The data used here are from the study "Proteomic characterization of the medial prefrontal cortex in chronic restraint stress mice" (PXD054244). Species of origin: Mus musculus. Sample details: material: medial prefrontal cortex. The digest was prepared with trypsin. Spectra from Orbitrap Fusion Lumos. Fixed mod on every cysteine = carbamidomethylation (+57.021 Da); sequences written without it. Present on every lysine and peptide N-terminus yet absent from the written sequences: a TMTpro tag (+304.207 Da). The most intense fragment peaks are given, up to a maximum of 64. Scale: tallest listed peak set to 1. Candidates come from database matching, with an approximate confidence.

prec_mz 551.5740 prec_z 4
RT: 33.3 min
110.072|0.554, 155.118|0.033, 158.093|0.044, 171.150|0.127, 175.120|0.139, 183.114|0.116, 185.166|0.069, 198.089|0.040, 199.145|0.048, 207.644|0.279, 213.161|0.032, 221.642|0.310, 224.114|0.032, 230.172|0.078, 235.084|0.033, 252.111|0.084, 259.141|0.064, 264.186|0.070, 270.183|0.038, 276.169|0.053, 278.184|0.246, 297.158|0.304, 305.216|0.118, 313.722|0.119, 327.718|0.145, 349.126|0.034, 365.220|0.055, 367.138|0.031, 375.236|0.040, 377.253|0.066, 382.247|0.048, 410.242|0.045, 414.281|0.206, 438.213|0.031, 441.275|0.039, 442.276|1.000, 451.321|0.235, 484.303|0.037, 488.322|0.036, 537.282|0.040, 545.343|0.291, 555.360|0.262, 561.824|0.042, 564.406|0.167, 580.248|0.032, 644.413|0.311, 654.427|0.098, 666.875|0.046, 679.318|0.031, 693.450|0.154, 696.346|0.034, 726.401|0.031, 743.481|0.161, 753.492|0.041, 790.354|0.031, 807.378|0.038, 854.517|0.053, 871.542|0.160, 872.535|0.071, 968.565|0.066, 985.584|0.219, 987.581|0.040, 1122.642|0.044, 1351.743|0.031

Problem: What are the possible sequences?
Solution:
1. HLVVVDNHNQVVGLVTR - very strong, 99%

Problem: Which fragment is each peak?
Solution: 110.07 (imm(H)); 158.09 (y1-NH3); 171.15 (internal VV-CO); 175.12 (y1); 185.17 (internal LV-CO); 199.15 (internal VV); 213.16 (internal LV); 221.64 (b1^2+); 224.11 (internal NH-CO); 252.11 (internal NH); 259.14 (y2-NH3); 270.18 (internal VGL); 276.17 (y2); 278.18 (b2^2+); 305.22 (cleaved tag); 327.72 (b3^2+); 367.14 (internal DNH); 375.24 (y3); 377.25 (b4^2+); 414.28 (a1); 442.28 (b1); 484.30 (b6^2+); 488.32 (y4); 545.34 (y5); 555.36 (b2); 561.82 (y10^2+); 644.41 (y6); 654.43 (b3); 666.88 (b9^2+); 743.48 (y7); 753.49 (b4); 854.52 (y8-NH3); 871.54 (y8); 968.57 (y9-NH3); 985.58 (y9); 1122.64 (y10)

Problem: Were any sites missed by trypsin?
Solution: None were missed.

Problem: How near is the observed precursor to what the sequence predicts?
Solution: Calc. m/z 551.5712, error +5.0 ppm.

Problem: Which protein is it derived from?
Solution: H(+)/Cl(-) exchange transporter 7 (Clcn7, O70496), residues 766 to 782.